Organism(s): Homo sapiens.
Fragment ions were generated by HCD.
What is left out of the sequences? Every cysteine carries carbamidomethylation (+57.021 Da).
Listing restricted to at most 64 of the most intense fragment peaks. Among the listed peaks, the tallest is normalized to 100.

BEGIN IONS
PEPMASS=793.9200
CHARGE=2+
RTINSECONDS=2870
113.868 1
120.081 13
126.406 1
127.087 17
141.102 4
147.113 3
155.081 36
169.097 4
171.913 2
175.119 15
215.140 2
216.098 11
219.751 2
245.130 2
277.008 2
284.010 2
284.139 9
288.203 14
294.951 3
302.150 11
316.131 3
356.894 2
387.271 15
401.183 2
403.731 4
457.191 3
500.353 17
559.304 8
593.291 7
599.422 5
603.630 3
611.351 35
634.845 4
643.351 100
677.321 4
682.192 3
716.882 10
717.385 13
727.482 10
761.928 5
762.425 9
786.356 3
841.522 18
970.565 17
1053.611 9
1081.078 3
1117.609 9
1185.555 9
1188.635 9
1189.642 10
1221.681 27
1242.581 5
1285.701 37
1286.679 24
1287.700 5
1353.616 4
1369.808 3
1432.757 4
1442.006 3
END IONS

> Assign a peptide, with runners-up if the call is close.
GPFPAM(+15.99)ENQVLVIR
Assignment confidence: near certain, 99%

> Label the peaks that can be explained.
643.351 [y11(2+)], 1285.701 [y11], 155.081 [b2], 611.351 [y11-CH4SO(2+)], 841.522 [y7], 127.087 [a2], 500.353 [y4], 970.565 [y8], 175.119 [y1], 387.271 [y3], 288.203 [y2], 717.385 [y12(2+) iso1], 120.081 [immonium F], 302.150 [b3], 716.882 [y12(2+)], 727.482 [y6], 1189.642 [y10 iso1], 1117.609 [y9], 284.139 [b3-H2O], 1188.635 [y10], 559.304 [y9(2+)], 599.422 [y5], 141.102 [int. PA-CO], 1432.757 [y12], 169.097 [int. PA], 316.131 [int. PAM(+15.99)], 245.130 [int. PF]

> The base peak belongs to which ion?
At m/z 643.351 the ion is y11(2+), which denotes the last 11 residues (PAMENQVLVIR), charge 2+.

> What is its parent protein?
Dual specificity mitogen-activated protein kinase kinase 5 (MAP2K5, Q13163), residues 7 to 20.

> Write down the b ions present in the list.
b2 and b3.

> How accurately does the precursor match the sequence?
From the calculated m/z, 793.9216, an error of -2.0 ppm follows.